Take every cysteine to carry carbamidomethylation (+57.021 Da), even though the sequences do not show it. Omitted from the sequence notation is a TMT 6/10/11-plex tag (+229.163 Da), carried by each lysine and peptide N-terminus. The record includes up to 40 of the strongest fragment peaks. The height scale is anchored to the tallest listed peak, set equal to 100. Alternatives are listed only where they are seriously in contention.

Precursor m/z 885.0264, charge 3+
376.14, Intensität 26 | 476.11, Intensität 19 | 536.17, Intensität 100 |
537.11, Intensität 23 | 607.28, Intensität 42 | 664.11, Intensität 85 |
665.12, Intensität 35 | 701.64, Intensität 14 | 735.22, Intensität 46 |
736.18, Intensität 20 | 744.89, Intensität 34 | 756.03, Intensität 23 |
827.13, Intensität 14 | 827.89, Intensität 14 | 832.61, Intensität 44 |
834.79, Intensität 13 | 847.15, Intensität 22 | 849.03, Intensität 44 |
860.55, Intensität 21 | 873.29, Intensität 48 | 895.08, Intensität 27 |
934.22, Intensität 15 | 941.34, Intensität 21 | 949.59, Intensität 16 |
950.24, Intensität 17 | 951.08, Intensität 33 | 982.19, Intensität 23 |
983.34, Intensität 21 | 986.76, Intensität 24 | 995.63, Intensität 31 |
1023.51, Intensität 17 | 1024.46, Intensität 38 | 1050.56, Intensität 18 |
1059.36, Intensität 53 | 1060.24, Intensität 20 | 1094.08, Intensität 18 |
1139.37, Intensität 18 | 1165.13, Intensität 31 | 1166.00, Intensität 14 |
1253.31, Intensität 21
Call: MDPNCSCASDGSCSCAGACK
Posterior probability: 99%
Other possibilities: none
Molecular formula: C94[13C]8H167N29[15N]2O39S6
Theoretical neutral mass: 2652.0571 Da
From protein: Metallothionein-2 (Mt2, P02798)
Location: 1-20
Species: Mus musculus
Neutral mass: 2652.057 Da
Residues whose order the peaks leave open: M1-D2, P3-C5, D10-S12, S14-C15
Ion assignments:
376.14, Intensität 26 [y1] | 476.11, Intensität 19 [b2] | 536.17, Intensität 100 [y2] |
537.11, Intensität 23 [y2 isotope] | 607.28, Intensität 42 [y3] | 664.11, Intensität 85 [y4] |
665.12, Intensität 35 [y4 isotope] | 701.64, Intensität 14 [y11++] | 735.22, Intensität 46 [y5] |
736.18, Intensität 20 [y5 isotope] | 744.89, Intensität 34 [y12++] | 756.03, Intensität 23 [b12++] |
827.13, Intensität 14 [b13-H2O++] | 827.89, Intensität 14 [unknown] | 832.61, Intensität 44 [unknown] |
834.79, Intensität 13 [unknown] | 847.15, Intensität 22 [b5] | 849.03, Intensität 44 [unknown] |
860.55, Intensität 21 [y14++] | 873.29, Intensität 48 [unknown] | 895.08, Intensität 27 [unknown] |
934.22, Intensität 15 [b6] | 941.34, Intensität 21 [unknown] | 949.59, Intensität 16 [unknown] |
950.24, Intensität 17 [unknown] | 951.08, Intensität 33 [unknown] | 982.19, Intensität 23 [y7] |
983.34, Intensität 21 [unknown] | 986.76, Intensität 24 [unknown] | 995.63, Intensität 31 [b16++] |
1023.51, Intensität 17 [b17++] | 1024.46, Intensität 38 [unknown] | 1050.56, Intensität 18 [unknown] |
1059.36, Intensität 53 [b18++] | 1060.24, Intensität 20 [unknown] | 1094.08, Intensität 18 [b7] |
1139.37, Intensität 18 [b19++] | 1165.13, Intensität 31 [b8] | 1166.00, Intensität 14 [b8 isotope] |
1253.31, Intensität 21 [unknown]

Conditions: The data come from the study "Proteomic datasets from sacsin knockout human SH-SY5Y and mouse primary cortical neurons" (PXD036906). The sample was taken from Mus musculus. Enzyme used for proteolysis: trypsin. For these spectra the fragmentation method was CID. Low-resolution MS/MS; allow 0.5 m/z on fragment masses.